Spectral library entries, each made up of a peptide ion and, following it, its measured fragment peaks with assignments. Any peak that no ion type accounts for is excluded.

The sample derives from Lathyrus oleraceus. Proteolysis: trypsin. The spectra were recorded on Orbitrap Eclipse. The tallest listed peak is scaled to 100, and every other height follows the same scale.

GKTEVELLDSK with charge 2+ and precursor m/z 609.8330
129.10   100 y1-H2O; 130.09   6 y1-NH3; 147.11   11 y1
169.10   9 b2-NH3; 186.12   76 b2; 216.13   8 y2-H2O
229.12   6 EV internal; 231.10   8 TE internal; 234.15   56 y2
269.16   8 b3-H2O; 287.17   11 b3; 330.17   5 TEV internal
342.20   6 VEL internal; 349.17   23 y3; 398.20   5 b4-H2O
416.22   10 b4; 459.21   8 TEVE internal; 462.26   18 y4
471.25   5 EVEL internal; 497.27   5 b5-H2O; 515.28   6 b5
575.34   22 y5; 581.32   7 y10^2+; 600.83   27 precursor-H2O^2+
644.33   5 b6; 686.37   7 y6-H2O; 704.38   32 y6
757.41   8 b7; 803.45   40 y7; 914.49   7 y8-H2O
932.49   38 y8; 967.51   6 b9-H2O; 985.52   15 b9
1015.53   20 y9-H2O; 1033.54   89 y9
How sure: secure, 99%

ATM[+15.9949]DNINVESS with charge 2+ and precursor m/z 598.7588
86.10   21 Imm-L/I; 102.05   27 Imm-E; 106.05   34 y1
175.07   49 y2-H2O; 186.12   19 NV-CO internal; 193.08   100 y2
201.12   16 VE-CO internal; 214.12   16 NV internal; 229.12   25 VE internal
304.11   17 y3-H2O; 322.12   15 y3; 343.16   19 DNI internal
490.20   14 M[+15.9949]DNI internal; 531.19   16 b5-H2O; 549.20   45 b5
634.29   14 a6; 644.27   19 b6-H2O; 645.25   27 b6-NH3
662.28   56 b6; 759.30   29 b7-NH3; 776.33   62 b7
858.37   18 b8-NH3; 875.40   37 b8
How sure: secure, 99%